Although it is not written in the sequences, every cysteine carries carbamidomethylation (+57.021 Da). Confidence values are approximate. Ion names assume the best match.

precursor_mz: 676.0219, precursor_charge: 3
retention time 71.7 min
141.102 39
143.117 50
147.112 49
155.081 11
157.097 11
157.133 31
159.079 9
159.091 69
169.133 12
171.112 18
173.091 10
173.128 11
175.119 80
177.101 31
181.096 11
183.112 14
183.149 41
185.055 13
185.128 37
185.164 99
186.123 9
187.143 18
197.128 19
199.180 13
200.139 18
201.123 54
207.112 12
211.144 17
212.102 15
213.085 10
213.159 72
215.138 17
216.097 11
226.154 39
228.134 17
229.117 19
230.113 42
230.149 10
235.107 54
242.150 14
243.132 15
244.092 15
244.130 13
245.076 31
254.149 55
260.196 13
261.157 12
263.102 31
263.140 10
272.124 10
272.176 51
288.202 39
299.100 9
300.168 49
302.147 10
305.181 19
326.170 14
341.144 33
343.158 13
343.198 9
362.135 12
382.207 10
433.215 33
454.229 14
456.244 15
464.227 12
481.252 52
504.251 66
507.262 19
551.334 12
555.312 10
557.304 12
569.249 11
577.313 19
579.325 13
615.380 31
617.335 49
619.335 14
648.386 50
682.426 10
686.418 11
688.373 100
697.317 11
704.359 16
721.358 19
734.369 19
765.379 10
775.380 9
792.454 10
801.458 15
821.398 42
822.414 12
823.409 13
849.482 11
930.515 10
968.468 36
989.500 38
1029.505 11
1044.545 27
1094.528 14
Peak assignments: y1 = 147.112 | y3 = 305.181 | y6 = 619.335 | y7 = 734.369 | y8 = 821.398 | y9 = 968.468 | b2 = 213.159 | y2-18 = 200.139 | y2-17 = 201.123 | a2 = 185.164
Best match: VLVAADLYAAAFSDNSISAK
Certainty: 90%
Monoisotopic mass: 2025.0419 Da
Explained intensity: 17%
Bonds covered: 7 of 19
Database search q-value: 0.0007
Source protein: Uncharacterized protein (PHATRDRAFT_42891, B7FPY0)
Position in protein: 164-183
Organism: Phaeodactylum tricornutum
Observed mass: 2025.044 Da
Order taken from the database: V1-L2, V3-A11, N15-I17, S18-A19

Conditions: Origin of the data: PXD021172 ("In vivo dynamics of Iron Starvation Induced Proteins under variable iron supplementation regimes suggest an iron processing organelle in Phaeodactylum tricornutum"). The biological material was derived from Phaeodactylum tricornutum. Experimental condition: material: cells. Cleavage enzyme: trypsin. Instrument of acquisition: Q Exactive Plus.